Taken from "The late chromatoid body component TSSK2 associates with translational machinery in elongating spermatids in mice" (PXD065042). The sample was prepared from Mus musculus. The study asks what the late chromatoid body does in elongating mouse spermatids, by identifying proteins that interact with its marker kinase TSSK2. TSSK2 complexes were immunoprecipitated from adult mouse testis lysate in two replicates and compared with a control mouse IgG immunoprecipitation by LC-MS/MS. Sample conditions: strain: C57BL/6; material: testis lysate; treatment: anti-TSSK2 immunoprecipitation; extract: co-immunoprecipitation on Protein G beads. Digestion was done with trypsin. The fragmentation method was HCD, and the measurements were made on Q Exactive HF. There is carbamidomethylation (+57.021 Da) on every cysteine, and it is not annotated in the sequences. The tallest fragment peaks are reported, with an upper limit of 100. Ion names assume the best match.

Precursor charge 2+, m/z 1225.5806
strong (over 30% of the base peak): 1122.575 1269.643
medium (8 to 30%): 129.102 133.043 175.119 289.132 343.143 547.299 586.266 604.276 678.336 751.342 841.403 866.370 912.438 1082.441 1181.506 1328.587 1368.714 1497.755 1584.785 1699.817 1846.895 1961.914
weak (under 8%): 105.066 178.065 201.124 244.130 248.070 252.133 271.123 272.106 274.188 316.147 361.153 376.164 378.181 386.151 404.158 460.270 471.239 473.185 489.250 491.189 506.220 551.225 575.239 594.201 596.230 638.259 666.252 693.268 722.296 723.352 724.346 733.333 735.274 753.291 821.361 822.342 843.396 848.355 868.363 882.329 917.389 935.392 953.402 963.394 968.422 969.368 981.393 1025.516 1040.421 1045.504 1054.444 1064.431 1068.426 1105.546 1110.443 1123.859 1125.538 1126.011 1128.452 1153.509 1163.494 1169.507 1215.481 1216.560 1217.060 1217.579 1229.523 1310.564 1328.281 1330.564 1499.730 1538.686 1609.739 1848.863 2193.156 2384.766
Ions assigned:
y1 +R 175.119
y2 +V 274.188
y3 +W 460.270
y4 +S 547.299
y5 +M 678.336
y6 +Y 841.403
y7 +A 912.438
y8 +I 1025.516
y9 +P 1122.575
y10 +F 1269.643
y11 +V 1368.714
y12 +E 1497.755
y13 +S 1584.785
y14 +D 1699.817
y15 +F 1846.895
y16 +D 1961.914
y17^2+ +K 1045.504
b2 +LS 201.124
b3 +C 361.153
b4 +K 489.250
b5 +D 604.276
b6 +F 751.342
b7 +D 866.370
b8 +S 953.402
b9 +E 1082.441
b10 +V 1181.506
b11 +F 1328.587
b14 +PIA 1609.739
y9-NH3 1105.546
b3-H2O 343.143
b4-H2O 471.239
b5-H2O 586.266
b6-H2O 733.333
b7-H2O 848.355
b8-H2O 935.392
b9-H2O 1064.431
b10-H2O 1163.494
b11-H2O 1310.564
a6 723.352
a9 1054.444
p-H2O^2+ 1216.560
p-NH3^2+ 1217.060
internal-KD 244.130
internal-SC 248.070
internal-CK 289.132
internal-SEV 316.147
internal-SCK 376.164
internal-CKD 404.158
internal-SCKD 491.189
internal-KDFD 506.220
internal-CKDF 551.225
imm. C(cam) 133.043
Best hit: LSCKDFDSEVFPIAYMSWVR
Estimated probability: 0.99
Calculated monoisotopic mass: 2449.1446 Da; Bond coverage: 18 of 19; Protein: Immunoglobulin heavy variable V15-2 (Ighv15-2, A0A0A6YX72); Protein positions: 39-58; Precursor neutral mass: 2449.147 Da